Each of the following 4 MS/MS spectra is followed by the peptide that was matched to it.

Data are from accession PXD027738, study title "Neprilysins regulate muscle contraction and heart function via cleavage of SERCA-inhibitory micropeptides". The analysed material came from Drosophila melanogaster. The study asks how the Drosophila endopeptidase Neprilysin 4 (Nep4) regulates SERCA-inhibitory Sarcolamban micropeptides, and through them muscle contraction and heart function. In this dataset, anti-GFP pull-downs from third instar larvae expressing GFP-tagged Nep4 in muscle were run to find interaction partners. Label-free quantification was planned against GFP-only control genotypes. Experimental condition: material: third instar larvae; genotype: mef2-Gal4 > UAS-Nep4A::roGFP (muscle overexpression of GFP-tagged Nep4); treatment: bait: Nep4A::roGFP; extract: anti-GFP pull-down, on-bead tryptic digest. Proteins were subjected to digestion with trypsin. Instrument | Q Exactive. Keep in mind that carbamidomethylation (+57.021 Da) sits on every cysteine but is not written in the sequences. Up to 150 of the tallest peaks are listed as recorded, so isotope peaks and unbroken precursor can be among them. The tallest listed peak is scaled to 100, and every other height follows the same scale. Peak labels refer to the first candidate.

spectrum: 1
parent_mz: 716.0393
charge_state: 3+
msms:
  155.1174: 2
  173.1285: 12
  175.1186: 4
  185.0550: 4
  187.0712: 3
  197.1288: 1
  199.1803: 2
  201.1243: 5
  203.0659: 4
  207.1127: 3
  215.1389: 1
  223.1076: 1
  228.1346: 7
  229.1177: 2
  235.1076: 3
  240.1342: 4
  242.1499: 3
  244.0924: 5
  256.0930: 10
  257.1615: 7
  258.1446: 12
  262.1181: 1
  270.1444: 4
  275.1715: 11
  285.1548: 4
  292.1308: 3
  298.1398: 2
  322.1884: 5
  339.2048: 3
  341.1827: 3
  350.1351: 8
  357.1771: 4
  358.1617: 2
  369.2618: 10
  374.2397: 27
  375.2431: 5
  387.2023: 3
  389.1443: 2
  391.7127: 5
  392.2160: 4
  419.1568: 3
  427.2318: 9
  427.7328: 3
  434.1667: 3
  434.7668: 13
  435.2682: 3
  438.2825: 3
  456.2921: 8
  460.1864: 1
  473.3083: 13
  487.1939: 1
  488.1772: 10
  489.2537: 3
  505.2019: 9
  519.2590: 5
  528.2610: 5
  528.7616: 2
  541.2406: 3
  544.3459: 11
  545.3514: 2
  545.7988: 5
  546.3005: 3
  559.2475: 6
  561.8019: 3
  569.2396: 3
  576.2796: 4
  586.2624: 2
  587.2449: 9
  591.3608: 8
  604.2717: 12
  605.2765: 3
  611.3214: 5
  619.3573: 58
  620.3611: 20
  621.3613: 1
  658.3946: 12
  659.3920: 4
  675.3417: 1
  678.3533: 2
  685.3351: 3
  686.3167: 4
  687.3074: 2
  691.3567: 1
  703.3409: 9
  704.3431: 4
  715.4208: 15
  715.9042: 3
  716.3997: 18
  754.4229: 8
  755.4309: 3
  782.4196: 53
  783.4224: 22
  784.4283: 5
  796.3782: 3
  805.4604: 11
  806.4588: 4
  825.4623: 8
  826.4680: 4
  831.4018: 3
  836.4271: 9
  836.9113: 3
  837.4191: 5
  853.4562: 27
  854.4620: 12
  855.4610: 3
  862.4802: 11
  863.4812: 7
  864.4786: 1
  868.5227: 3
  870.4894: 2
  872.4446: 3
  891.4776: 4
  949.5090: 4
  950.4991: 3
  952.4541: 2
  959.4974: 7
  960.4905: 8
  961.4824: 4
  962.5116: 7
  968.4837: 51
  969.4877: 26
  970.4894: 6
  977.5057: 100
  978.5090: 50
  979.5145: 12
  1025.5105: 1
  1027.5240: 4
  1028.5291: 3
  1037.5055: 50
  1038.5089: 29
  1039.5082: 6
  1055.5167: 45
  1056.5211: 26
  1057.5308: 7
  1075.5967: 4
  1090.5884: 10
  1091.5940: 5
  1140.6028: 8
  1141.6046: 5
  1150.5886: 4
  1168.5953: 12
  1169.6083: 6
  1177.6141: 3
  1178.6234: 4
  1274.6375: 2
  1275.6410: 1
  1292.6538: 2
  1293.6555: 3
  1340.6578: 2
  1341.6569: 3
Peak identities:
m/z 275.17: y2
m/z 374.24: y3
m/z 473.31: y4
m/z 544.35: y5
m/z 658.39: y6
m/z 805.46: y7
m/z 862.48: y8
m/z 977.51: y9
m/z 489.25: y9²⁺
m/z 1090.59: y10
m/z 545.80: y10²⁺
m/z 1177.61: y11
m/z 1292.65: y12
m/z 369.26: b3
m/z 456.29: b4
m/z 619.36: b5
m/z 782.42: b6
m/z 391.71: b6²⁺
m/z 853.46: b7
m/z 427.23: b7²⁺
m/z 968.48: b8
m/z 1055.52: b9
m/z 528.26: b9²⁺
m/z 1168.60: b10
m/z 1340.66: b12
m/z 257.16: y2-H2O
m/z 258.14: y2-NH3
m/z 1274.64: y12-H2O
m/z 438.28: b4-H2O
m/z 836.43: b7-NH3
m/z 1037.51: b9-H2O
m/z 519.26: b9-H2O²⁺
m/z 1150.59: b10-H2O
m/z 591.36: a5
m/z 754.42: a6
m/z 825.46: a7
m/z 1027.52: a9
m/z 1140.60: a10
m/z 173.13: internal SI-CO
m/z 185.06: internal DS-H2O
m/z 187.07: internal AD
m/z 201.12: internal SI
m/z 203.07: internal DS
m/z 207.11: internal YA-CO
m/z 228.13: internal VQ
m/z 229.12: internal IN[Deamidated]
m/z 235.11: internal YA
m/z 262.12: internal FN
m/z 285.15: internal NAV
m/z 350.14: internal YAD
m/z 434.17: internal N[Deamidated]GFN
m/z 375.24: y3 13C
m/z 392.22: b6²⁺ 13C
m/z 427.73: b7²⁺ 13C
m/z 528.76: b9²⁺ 13C
m/z 545.35: y5 13C
m/z 546.30: y10²⁺ 13C
m/z 620.36: b5 13C
m/z 621.36: b5 13C2
m/z 659.39: y6 13C
m/z 755.43: a6 13C
m/z 783.42: b6 13C
m/z 784.43: b6 13C2
m/z 806.46: y7 13C
m/z 826.47: a7 13C
m/z 854.46: b7 13C
m/z 855.46: b7 13C2
m/z 863.48: y8 13C
m/z 864.48: y8 13C2
m/z 969.49: b8 13C
m/z 970.49: b8 13C2
m/z 978.51: y9 13C
m/z 979.51: y9 13C2
m/z 1028.53: a9 13C
m/z 1038.51: b9-H2O 13C
m/z 1039.51: b9-H2O 13C2
m/z 1056.52: b9 13C
m/z 1057.53: b9 13C2
m/z 1091.59: y10 13C
m/z 1141.60: a10 13C
m/z 1169.61: b10 13C
m/z 1178.62: y11 13C
m/z 1275.64: y12-H2O 13C
m/z 1293.66: y12 13C
m/z 1341.66: b12 13C
Putative IDs:
  RIVSYYADSIN[Deamidated]GFNAVVQK selected as M+1, probability 90%
PTMs: deamidation on N11
Source protein: Cuticular protein 64Ad (Cpr64Ad, Q9VZF9)
Taxon: Drosophila melanogaster

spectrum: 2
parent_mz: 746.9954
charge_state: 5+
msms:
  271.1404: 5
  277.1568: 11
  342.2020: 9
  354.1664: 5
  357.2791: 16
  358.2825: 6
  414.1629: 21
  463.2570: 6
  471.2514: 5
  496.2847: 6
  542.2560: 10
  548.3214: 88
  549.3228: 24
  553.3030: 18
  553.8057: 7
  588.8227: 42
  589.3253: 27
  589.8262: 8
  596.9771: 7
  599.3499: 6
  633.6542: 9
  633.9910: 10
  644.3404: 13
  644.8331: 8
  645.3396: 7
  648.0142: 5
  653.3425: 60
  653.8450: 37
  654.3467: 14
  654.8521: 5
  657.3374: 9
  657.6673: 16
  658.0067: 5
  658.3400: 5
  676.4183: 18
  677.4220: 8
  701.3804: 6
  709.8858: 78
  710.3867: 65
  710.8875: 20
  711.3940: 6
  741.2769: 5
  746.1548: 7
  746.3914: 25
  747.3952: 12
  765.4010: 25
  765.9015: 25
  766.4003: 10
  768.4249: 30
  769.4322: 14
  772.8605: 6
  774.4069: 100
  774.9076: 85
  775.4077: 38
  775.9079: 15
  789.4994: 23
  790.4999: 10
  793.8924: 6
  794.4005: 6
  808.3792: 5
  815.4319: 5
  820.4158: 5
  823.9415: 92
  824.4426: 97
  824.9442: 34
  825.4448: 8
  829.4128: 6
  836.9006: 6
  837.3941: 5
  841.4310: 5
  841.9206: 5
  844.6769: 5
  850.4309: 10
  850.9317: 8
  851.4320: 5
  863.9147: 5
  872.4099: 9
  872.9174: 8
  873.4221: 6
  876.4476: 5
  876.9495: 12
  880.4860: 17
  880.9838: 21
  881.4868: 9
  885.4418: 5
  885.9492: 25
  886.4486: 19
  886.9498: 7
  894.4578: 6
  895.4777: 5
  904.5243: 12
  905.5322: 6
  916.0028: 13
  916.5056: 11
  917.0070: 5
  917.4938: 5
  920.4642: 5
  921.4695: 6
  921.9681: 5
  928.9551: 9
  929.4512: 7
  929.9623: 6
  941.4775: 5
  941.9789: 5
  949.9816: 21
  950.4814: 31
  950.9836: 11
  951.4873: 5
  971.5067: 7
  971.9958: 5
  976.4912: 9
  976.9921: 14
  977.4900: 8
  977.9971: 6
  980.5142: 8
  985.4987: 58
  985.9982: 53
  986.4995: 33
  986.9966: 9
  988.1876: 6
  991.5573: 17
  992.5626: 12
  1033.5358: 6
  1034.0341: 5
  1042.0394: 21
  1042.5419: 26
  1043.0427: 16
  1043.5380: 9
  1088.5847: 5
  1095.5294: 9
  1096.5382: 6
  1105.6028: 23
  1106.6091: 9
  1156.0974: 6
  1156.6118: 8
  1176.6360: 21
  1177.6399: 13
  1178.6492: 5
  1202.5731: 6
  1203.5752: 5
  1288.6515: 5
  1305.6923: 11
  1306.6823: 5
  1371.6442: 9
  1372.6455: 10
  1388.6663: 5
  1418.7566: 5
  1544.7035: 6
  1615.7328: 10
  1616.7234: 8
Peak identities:
m/z 548.32: y4
m/z 676.42: y5
m/z 789.50: y6
m/z 904.52: y7
m/z 991.56: y8
m/z 496.28: y8²⁺
m/z 1105.60: y9
m/z 553.30: y9²⁺
m/z 1176.64: y10
m/z 588.82: y10²⁺
m/z 1305.69: y11
m/z 653.34: y11²⁺
m/z 1418.76: y12
m/z 709.89: y12²⁺
m/z 774.41: y13²⁺
m/z 823.94: y14²⁺
m/z 880.49: y15²⁺
m/z 916.00: y16²⁺
m/z 768.42: b8
m/z 980.51: b10
m/z 1095.53: b11
m/z 1371.64: b13
m/z 793.89: b15²⁺
m/z 850.43: b16²⁺
m/z 885.95: b17²⁺
m/z 949.98: b18²⁺
m/z 633.65: b18³⁺
m/z 985.50: b19²⁺
m/z 657.34: b19³⁺
m/z 1042.04: b20²⁺
m/z 1156.10: b22²⁺
m/z 1088.58: y9-NH3
m/z 1288.65: y11-NH3
m/z 644.34: y11-H2O²⁺
m/z 644.83: y11-NH3²⁺
m/z 701.38: y12-NH3²⁺
m/z 765.40: y13-H2O²⁺
m/z 815.43: y14-NH3²⁺
m/z 841.43: b16-H2O²⁺
m/z 841.92: b16-NH3²⁺
m/z 876.95: b17-H2O²⁺
m/z 976.49: b19-H2O²⁺
m/z 976.99: b19-NH3²⁺
m/z 1033.54: b20-NH3²⁺
m/z 271.14: internal AQA
m/z 277.16: internal YL
m/z 342.20: internal LVE
m/z 414.16: internal PGGSD
m/z 549.32: y4 13C
m/z 553.81: y9²⁺ 13C
m/z 589.33: y10²⁺ 13C
m/z 589.83: y10²⁺ 13C2
m/z 633.99: b18³⁺ 13C
m/z 645.34: y11-NH3²⁺ 13C
m/z 653.85: y11²⁺ 13C
m/z 654.35: y11²⁺ 13C2
m/z 654.85: y11²⁺ 13C3
m/z 657.67: b19³⁺ 13C
m/z 658.01: b19³⁺ 13C2
m/z 658.34: b19³⁺ 13C3
m/z 677.42: y5 13C
m/z 710.39: y12²⁺ 13C
m/z 710.89: y12²⁺ 13C2
m/z 711.39: y12²⁺ 13C3
m/z 765.90: y13-H2O²⁺ 13C
m/z 766.40: y13-H2O²⁺ 13C2
m/z 769.43: b8 13C
m/z 774.91: y13²⁺ 13C
m/z 775.41: y13²⁺ 13C2
m/z 775.91: y13²⁺ 13C3
m/z 790.50: y6 13C
m/z 794.40: b15²⁺ 13C
m/z 824.44: y14²⁺ 13C
m/z 824.94: y14²⁺ 13C2
m/z 825.44: y14²⁺ 13C3
m/z 850.93: b16²⁺ 13C
m/z 851.43: b16²⁺ 13C2
m/z 880.98: y15²⁺ 13C
m/z 881.49: y15²⁺ 13C2
m/z 886.45: b17²⁺ 13C
m/z 886.95: b17²⁺ 13C2
m/z 905.53: y7 13C
m/z 916.51: y16²⁺ 13C
m/z 917.01: y16²⁺ 13C2
m/z 950.48: b18²⁺ 13C
m/z 950.98: b18²⁺ 13C2
m/z 951.49: b18²⁺ 13C3
m/z 977.49: b19-NH3²⁺ 13C
m/z 978.00: b19-NH3²⁺ 13C2
m/z 986.00: b19²⁺ 13C
m/z 986.50: b19²⁺ 13C2
m/z 987.00: b19²⁺ 13C3
m/z 992.56: y8 13C
m/z 1034.03: b20-NH3²⁺ 13C
m/z 1042.54: b20²⁺ 13C
m/z 1043.04: b20²⁺ 13C2
m/z 1043.54: b20²⁺ 13C3
m/z 1096.54: b11 13C
m/z 1106.61: y9 13C
m/z 1177.64: y10 13C
m/z 1178.65: y10 13C2
m/z 1372.65: b13 13C
Putative IDs:
  IIKPGGSDPDDFEKSIAQALVELEANSDLKPYLR selected as M+2, probability 99%
PTMs: none

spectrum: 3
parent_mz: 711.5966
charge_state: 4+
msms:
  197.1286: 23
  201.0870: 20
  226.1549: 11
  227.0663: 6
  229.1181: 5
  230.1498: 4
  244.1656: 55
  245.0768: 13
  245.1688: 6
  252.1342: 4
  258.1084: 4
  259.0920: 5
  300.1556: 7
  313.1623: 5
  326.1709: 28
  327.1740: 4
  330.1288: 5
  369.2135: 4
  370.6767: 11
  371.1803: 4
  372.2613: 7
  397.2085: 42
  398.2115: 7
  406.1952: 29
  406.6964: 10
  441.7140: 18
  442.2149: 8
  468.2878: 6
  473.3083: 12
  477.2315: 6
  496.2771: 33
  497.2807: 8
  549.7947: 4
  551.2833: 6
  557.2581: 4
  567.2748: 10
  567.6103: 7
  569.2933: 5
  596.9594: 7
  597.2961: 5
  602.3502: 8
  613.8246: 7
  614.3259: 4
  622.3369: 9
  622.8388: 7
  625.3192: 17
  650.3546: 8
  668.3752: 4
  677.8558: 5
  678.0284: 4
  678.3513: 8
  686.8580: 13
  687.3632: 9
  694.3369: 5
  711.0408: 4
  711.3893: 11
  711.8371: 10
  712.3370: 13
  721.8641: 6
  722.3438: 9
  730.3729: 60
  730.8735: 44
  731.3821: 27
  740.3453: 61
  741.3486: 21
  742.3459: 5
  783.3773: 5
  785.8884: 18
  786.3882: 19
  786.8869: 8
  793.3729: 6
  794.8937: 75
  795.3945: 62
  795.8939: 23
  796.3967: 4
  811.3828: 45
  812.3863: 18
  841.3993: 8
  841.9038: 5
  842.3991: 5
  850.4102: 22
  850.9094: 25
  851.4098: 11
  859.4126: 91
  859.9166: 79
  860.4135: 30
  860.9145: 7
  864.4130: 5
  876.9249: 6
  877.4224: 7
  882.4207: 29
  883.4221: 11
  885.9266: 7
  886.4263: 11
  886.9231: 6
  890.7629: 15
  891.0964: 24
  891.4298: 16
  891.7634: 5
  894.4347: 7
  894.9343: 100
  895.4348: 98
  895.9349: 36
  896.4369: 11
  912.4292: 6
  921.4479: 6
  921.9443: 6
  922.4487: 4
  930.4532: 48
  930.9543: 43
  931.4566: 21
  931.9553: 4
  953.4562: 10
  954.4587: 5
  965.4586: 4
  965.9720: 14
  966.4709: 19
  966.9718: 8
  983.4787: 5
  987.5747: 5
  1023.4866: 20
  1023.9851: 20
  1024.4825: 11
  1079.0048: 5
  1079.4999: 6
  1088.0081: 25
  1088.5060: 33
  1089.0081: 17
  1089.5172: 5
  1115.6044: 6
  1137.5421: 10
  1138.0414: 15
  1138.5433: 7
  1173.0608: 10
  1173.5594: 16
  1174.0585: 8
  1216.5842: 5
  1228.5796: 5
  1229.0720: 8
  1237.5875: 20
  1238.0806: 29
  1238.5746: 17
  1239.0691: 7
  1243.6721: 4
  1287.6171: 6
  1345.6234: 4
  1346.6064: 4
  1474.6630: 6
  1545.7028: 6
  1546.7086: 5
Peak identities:
m/z 244.17: y2
m/z 372.26: y3
m/z 473.31: y4
m/z 602.35: y5
m/z 1115.60: y9
m/z 1243.67: y10
m/z 622.34: y10²⁺
m/z 686.86: y11²⁺
m/z 730.37: y12²⁺
m/z 794.89: y13²⁺
m/z 859.41: y14²⁺
m/z 894.93: y15²⁺
m/z 596.96: y15³⁺
m/z 930.45: y16²⁺
m/z 965.97: y17²⁺
m/z 1023.49: y18²⁺
m/z 1088.01: y19²⁺
m/z 1137.54: y20²⁺
m/z 1173.06: y21²⁺
m/z 1237.59: y22²⁺
m/z 890.76: y24³⁺
m/z 369.21: b4
m/z 569.29: b6
m/z 912.43: b9
m/z 226.15: y2-H2O
m/z 549.79: y9-NH3²⁺
m/z 613.82: y10-NH3²⁺
m/z 677.86: y11-H2O²⁺
m/z 721.86: y12-NH3²⁺
m/z 785.89: y13-H2O²⁺
m/z 786.39: y13-NH3²⁺
m/z 850.41: y14-H2O²⁺
m/z 885.93: y15-H2O²⁺
m/z 886.43: y15-NH3²⁺
m/z 921.45: y16-H2O²⁺
m/z 1079.00: y19-H2O²⁺
m/z 1228.58: y22-H2O²⁺
m/z 252.13: b3-H2O
m/z 551.28: b6-H2O
m/z 650.35: b7-H2O
m/z 965.46: b10-H2O
m/z 197.13: internal PV
m/z 201.09: internal EA
m/z 227.07: internal ED-H2O
m/z 229.12: internal VE
m/z 230.15: internal TK
m/z 245.08: internal ED
m/z 258.11: internal EQ
m/z 259.09: internal EE
m/z 300.16: internal VEA
m/z 326.17: internal PVE
m/z 330.13: internal AEE
m/z 397.21: internal PVEA
m/z 496.28: internal PVEAV
m/z 625.32: internal PVEAVE
m/z 245.17: y2 13C
m/z 327.17: internal PVE 13C
m/z 398.21: internal PVEA 13C
m/z 497.28: internal PVEAV 13C
m/z 597.30: y15³⁺ 13C
m/z 614.33: y10-NH3²⁺ 13C
m/z 622.84: y10²⁺ 13C
m/z 678.35: y11-H2O²⁺ 13C
m/z 687.36: y11²⁺ 13C
m/z 730.87: y12²⁺ 13C
m/z 786.89: y13-NH3²⁺ 13C
m/z 795.39: y13²⁺ 13C
m/z 795.89: y13²⁺ 13C2
m/z 796.40: y13²⁺ 13C3
m/z 850.91: y14-H2O²⁺ 13C
m/z 851.41: y14-H2O²⁺ 13C2
m/z 859.92: y14²⁺ 13C
m/z 860.41: y14²⁺ 13C2
m/z 860.91: y14²⁺ 13C3
m/z 886.92: y15-NH3²⁺ 13C
m/z 891.10: y24³⁺ 13C
m/z 891.43: y24³⁺ 13C2
m/z 891.76: y24³⁺ 13C3
m/z 895.43: y15²⁺ 13C
m/z 895.93: y15²⁺ 13C2
m/z 896.44: y15²⁺ 13C3
m/z 921.94: y16-H2O²⁺ 13C
m/z 922.45: y16-H2O²⁺ 13C2
m/z 930.95: y16²⁺ 13C
m/z 931.46: y16²⁺ 13C2
m/z 931.96: y16²⁺ 13C3
m/z 966.47: y17²⁺ 13C
m/z 966.97: y17²⁺ 13C2
m/z 1023.99: y18²⁺ 13C
m/z 1024.48: y18²⁺ 13C2
m/z 1079.50: y19-H2O²⁺ 13C
m/z 1088.51: y19²⁺ 13C
m/z 1089.01: y19²⁺ 13C2
m/z 1089.52: y19²⁺ 13C3
m/z 1138.04: y20²⁺ 13C
m/z 1138.54: y20²⁺ 13C2
m/z 1173.56: y21²⁺ 13C
m/z 1174.06: y21²⁺ 13C2
m/z 1229.07: y22-H2O²⁺ 13C
m/z 1238.08: y22²⁺ 13C
m/z 1238.57: y22²⁺ 13C2
m/z 1239.07: y22²⁺ 13C3
Putative IDs:
  ATPVEAVEDAAAEESEQQQKEETKPK selected as M+1, probability 99%
PTMs: none
Source protein: RE04467p (Dmel\CG9782, Q9VXE4)
Taxon: Drosophila melanogaster

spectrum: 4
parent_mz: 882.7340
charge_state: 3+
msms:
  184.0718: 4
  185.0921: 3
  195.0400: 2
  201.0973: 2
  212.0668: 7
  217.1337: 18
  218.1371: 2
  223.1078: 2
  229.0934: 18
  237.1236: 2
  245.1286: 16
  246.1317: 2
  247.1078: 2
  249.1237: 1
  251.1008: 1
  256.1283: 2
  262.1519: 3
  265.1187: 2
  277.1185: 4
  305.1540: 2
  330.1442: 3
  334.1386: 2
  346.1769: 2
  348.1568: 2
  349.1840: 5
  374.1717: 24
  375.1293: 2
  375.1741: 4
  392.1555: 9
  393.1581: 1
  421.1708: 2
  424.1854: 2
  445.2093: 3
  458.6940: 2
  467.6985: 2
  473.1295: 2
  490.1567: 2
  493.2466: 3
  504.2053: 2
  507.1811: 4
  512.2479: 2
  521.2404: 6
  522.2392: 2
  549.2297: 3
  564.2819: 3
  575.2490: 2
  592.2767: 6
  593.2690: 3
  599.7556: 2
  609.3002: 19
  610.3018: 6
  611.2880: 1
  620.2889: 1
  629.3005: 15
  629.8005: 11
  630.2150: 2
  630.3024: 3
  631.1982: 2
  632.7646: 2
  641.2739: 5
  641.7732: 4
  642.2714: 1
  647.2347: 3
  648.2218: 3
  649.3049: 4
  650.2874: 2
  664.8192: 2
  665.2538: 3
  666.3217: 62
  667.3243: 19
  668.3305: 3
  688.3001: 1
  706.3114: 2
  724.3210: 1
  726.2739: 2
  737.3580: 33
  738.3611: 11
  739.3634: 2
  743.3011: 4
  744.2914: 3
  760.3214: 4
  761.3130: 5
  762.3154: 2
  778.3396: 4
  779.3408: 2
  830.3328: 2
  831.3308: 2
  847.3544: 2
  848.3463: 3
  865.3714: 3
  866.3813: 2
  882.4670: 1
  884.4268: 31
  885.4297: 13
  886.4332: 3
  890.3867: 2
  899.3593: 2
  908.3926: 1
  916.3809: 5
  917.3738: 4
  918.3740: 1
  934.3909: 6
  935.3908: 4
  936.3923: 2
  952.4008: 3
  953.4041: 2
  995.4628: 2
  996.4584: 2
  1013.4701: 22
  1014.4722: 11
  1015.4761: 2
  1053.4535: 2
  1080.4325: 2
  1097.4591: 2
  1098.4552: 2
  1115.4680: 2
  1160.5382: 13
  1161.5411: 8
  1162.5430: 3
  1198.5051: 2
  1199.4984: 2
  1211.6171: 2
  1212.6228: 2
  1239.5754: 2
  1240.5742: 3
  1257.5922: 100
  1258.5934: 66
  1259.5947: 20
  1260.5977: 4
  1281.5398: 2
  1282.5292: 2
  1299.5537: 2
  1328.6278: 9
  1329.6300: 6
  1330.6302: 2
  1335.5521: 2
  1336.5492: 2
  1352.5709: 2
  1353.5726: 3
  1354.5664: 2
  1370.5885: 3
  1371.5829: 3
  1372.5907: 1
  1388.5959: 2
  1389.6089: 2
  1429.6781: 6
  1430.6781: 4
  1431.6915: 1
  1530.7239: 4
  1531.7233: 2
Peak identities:
m/z 262.15: y2
m/z 349.18: y3
m/z 512.25: y4
m/z 609.30: y5
m/z 305.15: y5²⁺
m/z 666.32: y6
m/z 737.36: y7
m/z 884.43: y8
m/z 1013.47: y9
m/z 1160.54: y10
m/z 1257.59: y11
m/z 629.30: y11²⁺
m/z 1328.63: y12
m/z 664.82: y12²⁺
m/z 1429.68: y13
m/z 1530.72: y14
m/z 229.09: b2
m/z 392.16: b3
m/z 507.18: b4
m/z 665.25: b6
m/z 778.34: b7
m/z 865.37: b8
m/z 952.40: b9
m/z 1115.47: b10
m/z 1388.60: b13
m/z 592.28: y5-NH3
m/z 995.46: y9-H2O
m/z 1239.58: y11-H2O
m/z 1240.57: y11-NH3
m/z 620.29: y11-H2O²⁺
m/z 212.07: b2-NH3
m/z 375.13: b3-NH3
m/z 490.16: b4-NH3
m/z 648.22: b6-NH3
m/z 760.32: b7-H2O
m/z 761.31: b7-NH3
m/z 847.35: b8-H2O
m/z 848.35: b8-NH3
m/z 934.39: b9-H2O
m/z 1097.46: b10-H2O
m/z 1198.51: b11-H2O
m/z 1299.55: b12-H2O
m/z 1370.59: b13-H2O
m/z 1371.58: b13-NH3
m/z 201.10: a2
m/z 217.13: internal PF-CO
m/z 223.11: internal SY-CO
m/z 237.12: internal YT-CO
m/z 245.13: internal PF
m/z 247.11: internal YT-H2O
m/z 249.12: internal FE-CO
m/z 251.10: internal SY
m/z 265.12: internal YT
m/z 277.12: internal FE
m/z 330.14: internal EFA-H2O
m/z 348.16: internal EFA
m/z 374.17: internal PFE
m/z 424.19: internal FEF
m/z 445.21: internal APFE
m/z 521.24: internal PFEF
m/z 218.14: internal PF-CO 13C
m/z 246.13: internal PF 13C
m/z 375.17: internal PFE 13C
m/z 393.16: b3 13C
m/z 522.24: internal PFEF 13C
m/z 610.30: y5 13C
m/z 629.80: y11²⁺ 13C
m/z 630.30: y11²⁺ 13C2
m/z 667.32: y6 13C
m/z 668.33: y6 13C2
m/z 738.36: y7 13C
m/z 739.36: y7 13C2
m/z 762.32: b7-NH3 13C
m/z 779.34: b7 13C
m/z 866.38: b8 13C
m/z 885.43: y8 13C
m/z 886.43: y8 13C2
m/z 935.39: b9-H2O 13C
m/z 936.39: b9-H2O 13C2
m/z 953.40: b9 13C
m/z 996.46: y9-H2O 13C
m/z 1014.47: y9 13C
m/z 1015.48: y9 13C2
m/z 1098.46: b10-H2O 13C
m/z 1161.54: y10 13C
m/z 1162.54: y10 13C2
m/z 1199.50: b11-H2O 13C
m/z 1258.59: y11 13C
m/z 1259.59: y11 13C2
m/z 1260.60: y11 13C3
m/z 1329.63: y12 13C
m/z 1330.63: y12 13C2
m/z 1372.59: b13-NH3 13C
m/z 1389.61: b13 13C
m/z 1430.68: y13 13C
m/z 1431.69: y13 13C2
m/z 1531.72: y14 13C
Putative IDs:
  NNYDGTLSSYTTAPFEFAGPYSSR selected as M+1, probability 99%
PTMs: none
Source protein: Cuticle protein 16.5 (Dmel\CG13047, Q9VV18)
Taxon: Drosophila melanogaster